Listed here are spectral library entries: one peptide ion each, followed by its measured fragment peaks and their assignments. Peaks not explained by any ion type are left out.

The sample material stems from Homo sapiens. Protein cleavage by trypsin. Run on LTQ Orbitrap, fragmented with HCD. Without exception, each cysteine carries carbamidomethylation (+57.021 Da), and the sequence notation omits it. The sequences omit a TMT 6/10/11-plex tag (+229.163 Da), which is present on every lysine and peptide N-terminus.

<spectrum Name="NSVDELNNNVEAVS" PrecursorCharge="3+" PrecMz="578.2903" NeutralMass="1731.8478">
<masses>102.055 106.050 230.171 431.245 530.315 645.338 774.385 887.468 1001.512</masses>
<heights>55 58 44 40 40 62 100 58 33</heights>
<assignment>"E immonium" "y1" "intact tag" "b2" "b3" "b4" "b5" "b6" "b7"</assignment>
</spectrum>
Probability: 99%